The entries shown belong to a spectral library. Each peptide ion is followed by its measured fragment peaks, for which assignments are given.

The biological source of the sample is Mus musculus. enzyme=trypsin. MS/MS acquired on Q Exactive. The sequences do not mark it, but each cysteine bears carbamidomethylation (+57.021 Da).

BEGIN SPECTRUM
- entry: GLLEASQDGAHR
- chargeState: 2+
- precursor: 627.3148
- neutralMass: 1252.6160
# Peak m/z	INTENSITY	label
143.119	22	a2+
149.760	11
175.120	16	y1+
215.140	15	int. LE-CO
243.135	20	int. LE
440.239	74	y4+
476.719	21	y9-H2O++
555.267	24	y5+
605.371	18
770.354	94	y7+
841.393	100	y8+
970.438	74	y9+
END SPECTRUM
Certainty: 99%

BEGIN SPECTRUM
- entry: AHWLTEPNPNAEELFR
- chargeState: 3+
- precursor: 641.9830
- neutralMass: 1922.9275
# Peak m/z	INTENSITY	label
130.087	4
143.118	4
167.082	17
175.119	19	y1+
181.108	7	a2+
184.108	10	int. PN-CO
192.077	8
209.104	43	b2+
212.103	57	int. PN
238.118	5
283.140	6	int. PNA
322.188	9	y2+
367.161	18
395.158	8
395.183	65	b3+
435.272	23	y3+
465.224	7
480.239	7
488.249	10	y8++
488.749	21
508.266	31	b4+
564.315	50	y4+
591.305	25	b5-H2O+
598.369	16
693.354	32	y5+
709.357	7
720.343	40	b6-H2O+
733.318	8
738.356	38	b6+
764.394	65	y6+
778.361	6
861.411	17	y7-NH3+
878.438	57	y7+
889.403	10
949.456	10	b8+
950.461	10	b8+ isotope
958.460	25	y8-NH3+
975.490	100	y8+
1100.501	8
1101.505	9
END SPECTRUM
Certainty: 99%

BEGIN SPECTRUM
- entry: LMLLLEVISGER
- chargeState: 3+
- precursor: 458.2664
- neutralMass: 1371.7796
# Peak m/z	INTENSITY	label
158.093	3	y1-NH3+
169.133	9
175.119	11	y1+
185.165	3	int. VI-CO
199.181	11	int. LL-CO
203.139	11
213.160	4	int. VI
217.137	17	a2+
227.175	13	int. LL
236.110	3
243.134	9	int. LE
245.132	17	b2+
264.105	3
274.104	3	int. SGE
284.223	2
298.104	4
298.213	3
301.160	2
326.146	4
340.259	3	int. LLL
342.203	4	int. LEV
344.156	5	y3-NH3+
356.219	5	int. LLE
358.217	22	b3+
361.183	15	y3+
383.192	4
413.240	5
426.277	3
431.189	5	y4-NH3+
441.151	17
448.215	100	y4+
471.298	5	b4+
487.258	4
500.235	4
524.271	5
542.282	3
543.282	3
544.275	3	y5-NH3+
561.300	42	y5+
584.386	4	b5+
595.309	5
600.343	5
613.320	10
660.369	10	y6+
789.408	3	y7+
902.490	4	y8+
END SPECTRUM
Certainty: 99%